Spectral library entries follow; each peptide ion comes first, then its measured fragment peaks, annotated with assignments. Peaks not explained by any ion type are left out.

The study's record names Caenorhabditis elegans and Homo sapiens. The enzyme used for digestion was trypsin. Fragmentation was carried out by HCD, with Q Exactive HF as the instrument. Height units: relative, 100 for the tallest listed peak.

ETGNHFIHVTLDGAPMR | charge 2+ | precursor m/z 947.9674
mz: 169.10, int: 12 <internal AP>
mz: 175.12, int: 22 <y1>
mz: 285.13, int: 8 <internal HF>
mz: 386.19, int: 25 <y3-NH3>
mz: 398.22, int: 5 <internal HFI>
mz: 403.21, int: 16 <y3>
mz: 474.25, int: 4 <y4>
mz: 511.23, int: 19 <a5>
mz: 521.21, int: 21 <b5-H2O>
mz: 531.27, int: 100 <y5>
mz: 539.22, int: 23 <b5>
mz: 646.29, int: 11 <y6>
mz: 668.28, int: 19 <b6-H2O>
mz: 669.27, int: 9 <b6-NH3>
mz: 686.29, int: 35 <b6>
mz: 747.39, int: 11 <y13²⁺>
mz: 759.39, int: 8 <y7>
mz: 771.38, int: 9 <a7>
mz: 781.37, int: 13 <b7-H2O>
mz: 782.36, int: 5 <b7-NH3>
mz: 799.37, int: 17 <b7>
mz: 832.92, int: 4 <y15²⁺>
mz: 833.42, int: 5 <y15²⁺ M+1>
mz: 860.43, int: 36 <y8>
mz: 883.45, int: 5 <y16²⁺>
mz: 908.43, int: 6 <a8>
mz: 918.43, int: 9 <b8-H2O>
mz: 919.42, int: 5 <b8-NH3>
mz: 936.44, int: 12 <b8>
mz: 938.96, int: 32 <precursor-H2O²⁺>
mz: 939.46, int: 44 <precursor-NH3²⁺>
mz: 959.50, int: 32 <y9>
mz: 1018.49, int: 5 <b9-NH3>
mz: 1035.50, int: 7 <b9>
mz: 1096.56, int: 77 <y10>
mz: 1209.64, int: 46 <y11>
mz: 1346.64, int: 4 <b12-H2O>
mz: 1347.63, int: 5 <b12-NH3>
mz: 1356.71, int: 34 <y12>
mz: 1364.67, int: 9 <b12>
Assignment confidence: very high, 99%

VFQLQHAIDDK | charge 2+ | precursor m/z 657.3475
mz: 101.07, int: 56 <Q immonium>
mz: 110.07, int: 37 <H immonium>
mz: 120.08, int: 78 <F immonium>
mz: 129.10, int: 100 <y1-H2O>
mz: 130.09, int: 37 <y1-NH3>
mz: 147.11, int: 73 <y1>
mz: 209.10, int: 8 <internal HA>
mz: 214.15, int: 9 <internal QL-CO>
mz: 219.15, int: 67 <a2>
mz: 242.15, int: 11 <internal QL>
mz: 247.14, int: 23 <b2>
mz: 262.14, int: 63 <y2>
mz: 276.13, int: 24 <internal FQ>
mz: 344.15, int: 10 <internal IDD>
mz: 375.20, int: 29 <b3>
mz: 377.17, int: 20 <y3>
mz: 437.21, int: 12 <internal HAID>
mz: 450.25, int: 7 <internal LQHA>
mz: 490.25, int: 14 <y4>
mz: 525.28, int: 8 <y9-H2O²⁺>
mz: 525.76, int: 11 <y9-NH3²⁺>
mz: 561.28, int: 24 <y5>
mz: 607.81, int: 15 <y10²⁺>
mz: 698.35, int: 28 <y6>
mz: 808.40, int: 9 <y7-H2O>
mz: 809.38, int: 11 <y7-NH3>
mz: 824.45, int: 8 <b7>
mz: 826.41, int: 9 <y7>
mz: 939.49, int: 22 <y8>
mz: 1050.52, int: 13 <y9-NH3>
mz: 1067.54, int: 8 <y9>
Assignment confidence: very high, 99%

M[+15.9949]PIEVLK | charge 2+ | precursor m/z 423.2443
mz: 70.07, int: 32 <P immonium>
mz: 72.08, int: 27 <V immonium>
mz: 84.04, int: 6 <E-H2O immonium>
mz: 84.08, int: 32 <K-NH3 immonium>
mz: 86.10, int: 100 <L/I immonium>
mz: 102.06, int: 7 <E immonium>
mz: 129.10, int: 60 <y1-H2O>
mz: 130.09, int: 53 <y1-NH3>
mz: 147.11, int: 87 <y1>
mz: 181.10, int: 13 <b2-CH4SO>
mz: 183.15, int: 9 <internal PI-CO>
mz: 201.12, int: 6 <internal EV-CO>
mz: 211.14, int: 8 <internal PI>
mz: 215.14, int: 7 <internal IE-CO>
mz: 229.12, int: 5 <internal EV>
mz: 243.13, int: 8 <internal IE>
mz: 260.20, int: 26 <y2>
mz: 340.19, int: 10 <internal PIE>
mz: 342.20, int: 8 <internal IEV>
mz: 349.73, int: 14 <y6²⁺>
mz: 359.26, int: 12 <y3>
mz: 391.24, int: 60 <precursor-CH4SO²⁺>
mz: 439.26, int: 12 <internal PIEV>
mz: 470.30, int: 10 <y4-H2O>
mz: 487.22, int: 6 <b4>
mz: 488.31, int: 13 <y4>
mz: 522.29, int: 26 <b5-CH4SO>
mz: 586.29, int: 5 <b5>
mz: 601.39, int: 12 <y5>
mz: 698.45, int: 15 <y6>
Assignment confidence: very high, 99%